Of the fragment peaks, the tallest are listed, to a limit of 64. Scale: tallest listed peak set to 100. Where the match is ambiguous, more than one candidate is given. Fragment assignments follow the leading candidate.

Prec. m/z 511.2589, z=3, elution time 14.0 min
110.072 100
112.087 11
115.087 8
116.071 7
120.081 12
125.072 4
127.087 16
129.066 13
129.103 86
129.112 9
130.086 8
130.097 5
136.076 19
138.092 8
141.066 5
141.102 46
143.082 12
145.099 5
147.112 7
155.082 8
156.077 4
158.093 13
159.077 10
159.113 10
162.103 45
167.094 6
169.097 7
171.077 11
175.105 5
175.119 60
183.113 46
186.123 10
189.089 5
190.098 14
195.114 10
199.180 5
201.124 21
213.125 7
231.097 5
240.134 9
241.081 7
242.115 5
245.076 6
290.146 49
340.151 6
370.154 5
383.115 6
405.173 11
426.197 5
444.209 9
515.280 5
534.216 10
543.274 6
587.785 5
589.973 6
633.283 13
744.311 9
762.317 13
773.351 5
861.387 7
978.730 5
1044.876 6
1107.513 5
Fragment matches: {"R-NH3 immonium": 112.087, "R immonium": 129.112, "y1-NH3": 158.093, "y1": 175.119, "y2": 290.146, "y3": 405.173, "b3-H2O": 426.197, "b3": 444.209, "a4": 515.280, "y4": 534.216, "b4": 543.274, "y5": 633.283, "y6-H2O": 744.311, "y7": 861.387}
Proposed peptide: K(cam)EEVKVEVEDDR
Match probability: 0.45
Next best: KEE(cam)VKVEVEDDR 0.25; (cam)-KEEVKVEVEDDR 0.10; KE(cam)EVKVEVEDDR 0.05
Too few site-determining ions to place the modification firmly.
Precursor neutral mass: 1530.755 Da

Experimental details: Cleavage enzyme: trypsin. Fragmentation mode: HCD.